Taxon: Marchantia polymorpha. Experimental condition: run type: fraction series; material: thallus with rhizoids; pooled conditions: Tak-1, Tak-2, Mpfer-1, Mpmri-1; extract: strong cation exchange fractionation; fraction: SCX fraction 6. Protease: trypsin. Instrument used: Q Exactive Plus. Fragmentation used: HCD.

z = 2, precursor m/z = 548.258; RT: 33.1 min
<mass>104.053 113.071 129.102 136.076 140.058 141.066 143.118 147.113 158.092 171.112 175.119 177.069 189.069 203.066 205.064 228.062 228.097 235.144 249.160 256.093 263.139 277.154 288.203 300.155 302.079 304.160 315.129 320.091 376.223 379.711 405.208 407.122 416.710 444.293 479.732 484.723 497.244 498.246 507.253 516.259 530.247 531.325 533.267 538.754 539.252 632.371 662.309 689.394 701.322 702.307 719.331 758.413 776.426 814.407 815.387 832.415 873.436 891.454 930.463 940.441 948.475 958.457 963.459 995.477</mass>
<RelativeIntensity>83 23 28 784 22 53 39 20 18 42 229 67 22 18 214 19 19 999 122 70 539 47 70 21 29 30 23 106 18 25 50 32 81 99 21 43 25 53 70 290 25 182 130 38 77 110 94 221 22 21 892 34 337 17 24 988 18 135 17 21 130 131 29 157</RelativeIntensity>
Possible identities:
  M(ox)GDSGTSGVLR (prob. 99%)
Mods: oxidation on M1
Molecular formula: C42H74N14O18S
Calculated mass: 1094.5026 Da
Matched intensity: 31%
Observed mass: 1094.501 Da
Identified fragments:
104.053  imm(M)
141.066  b2-CH4SO
158.092  y1-NH3
175.119  y1
177.069  a2
205.064  b2
256.093  b3-CH4SO
288.203  y2
302.079  b3-H2O
320.091  b3
379.711  y8-H2O++
407.122  b4
444.293  y4
516.259  precursor-CH4SO++
531.325  y5
539.252  precursor-H2O++
632.371  y6
689.394  y7
758.413  y8-H2O
776.426  y8
873.436  y9-H2O
891.454  y9
930.463  y10-H2O
948.475  y10
Apparently also in the isolation window: VYLGEQTER, charge 2, m/z 547.78; its peaks: b2 263.139, y2 304.160, b3 376.223, y3 405.208, y4 533.267, y5 662.309, y6 719.331, y7 832.415, y8 995.477